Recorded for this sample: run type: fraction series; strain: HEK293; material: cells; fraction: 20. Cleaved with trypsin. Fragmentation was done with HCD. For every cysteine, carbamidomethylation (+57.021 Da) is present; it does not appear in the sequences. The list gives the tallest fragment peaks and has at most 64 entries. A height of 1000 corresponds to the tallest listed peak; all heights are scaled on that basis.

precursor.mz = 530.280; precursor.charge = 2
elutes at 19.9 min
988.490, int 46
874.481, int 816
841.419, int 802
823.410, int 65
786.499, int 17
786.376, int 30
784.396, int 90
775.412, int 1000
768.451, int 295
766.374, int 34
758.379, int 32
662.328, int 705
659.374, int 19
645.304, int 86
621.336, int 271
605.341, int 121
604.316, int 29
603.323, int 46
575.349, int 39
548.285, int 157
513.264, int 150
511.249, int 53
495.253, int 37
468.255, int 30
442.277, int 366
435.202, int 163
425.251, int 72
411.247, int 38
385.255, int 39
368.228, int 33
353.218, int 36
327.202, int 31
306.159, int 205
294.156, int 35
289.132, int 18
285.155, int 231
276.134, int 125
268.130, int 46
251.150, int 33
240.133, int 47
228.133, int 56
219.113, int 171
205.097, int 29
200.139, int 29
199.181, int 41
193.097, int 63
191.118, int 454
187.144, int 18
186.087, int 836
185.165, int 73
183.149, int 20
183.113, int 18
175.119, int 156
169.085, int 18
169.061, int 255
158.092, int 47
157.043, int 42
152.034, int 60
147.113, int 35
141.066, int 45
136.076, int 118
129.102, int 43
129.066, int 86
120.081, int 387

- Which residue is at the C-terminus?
  Arginine, R.

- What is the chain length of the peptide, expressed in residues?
  A total of 9 residues.

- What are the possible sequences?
  GQVLNIQ[Deamidated]MR
Est. probability: 90%

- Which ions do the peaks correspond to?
  158.092 a2, 169.061 b2-NH3, 175.119 y1, 186.087 b2, 200.139 internal QV-CO, 228.133 internal QV, 268.130 b3-NH3, 285.155 b3, 289.132 y2-NH3, 306.159 y2, 327.202 internal VLN, 435.202 y3, 495.253 b5-NH3, 548.285 y4, 645.304 y5-NH3, 662.328 y5, 758.379 y6-NH3, 775.412 y6, 874.481 y7

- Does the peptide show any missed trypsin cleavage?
  No missed cleavages.

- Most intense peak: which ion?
  m/z 775.412 is due to y6, that is, the last 6 residues (LNIQMR), charge 1+.